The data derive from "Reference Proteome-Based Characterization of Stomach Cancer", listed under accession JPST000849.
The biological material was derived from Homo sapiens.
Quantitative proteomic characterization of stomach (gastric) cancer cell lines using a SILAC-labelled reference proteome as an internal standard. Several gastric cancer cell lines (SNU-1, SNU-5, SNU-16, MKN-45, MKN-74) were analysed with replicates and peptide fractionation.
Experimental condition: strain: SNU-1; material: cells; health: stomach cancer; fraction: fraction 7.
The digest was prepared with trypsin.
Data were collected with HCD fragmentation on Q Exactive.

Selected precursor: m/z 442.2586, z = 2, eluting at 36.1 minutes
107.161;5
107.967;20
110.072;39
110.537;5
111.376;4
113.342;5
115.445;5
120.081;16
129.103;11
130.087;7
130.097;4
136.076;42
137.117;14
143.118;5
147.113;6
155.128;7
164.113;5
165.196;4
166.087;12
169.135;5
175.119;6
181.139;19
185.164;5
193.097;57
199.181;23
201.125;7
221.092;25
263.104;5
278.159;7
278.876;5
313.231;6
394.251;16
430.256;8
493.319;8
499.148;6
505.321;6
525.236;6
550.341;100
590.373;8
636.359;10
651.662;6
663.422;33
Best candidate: GYIGVVNR[Label:13C(6)] (0.99)
Modified residues: a heavy SILAC label on R8
Elemental formula: C33[13C]6H64N12O11
Precursor mass error: +0.9 ppm
Cleavages seen: 5 of 7
Stretches of unproven order: G1-Y2, V6-N7
Fragment assignments:
107.161;5 = ?
107.967;20 = ?
110.072;39 = ?
110.537;5 = ?
111.376;4 = ?
113.342;5 = ?
115.445;5 = ?
120.081;16 = ?
129.103;11 = ?
130.087;7 = ?
130.097;4 = ?
136.076;42 = imm Y
137.117;14 = ?
143.118;5 = ?
147.113;6 = ?
155.128;7 = ?
164.113;5 = y1-17
165.196;4 = ?
166.087;12 = ?
169.135;5 = ?
175.119;6 = ?
181.139;19 = y1
185.164;5 = ?
193.097;57 = a2
199.181;23 = ?
201.125;7 = ?
221.092;25 = b2
263.104;5 = ?
278.159;7 = y2-17
278.876;5 = ?
313.231;6 = ?
394.251;16 = y3
430.256;8 = ?
493.319;8 = y4
499.148;6 = ?
505.321;6 = ?
525.236;6 = ?
550.341;100 = y5
590.373;8 = ?
636.359;10 = ?
651.662;6 = ?
663.422;33 = y6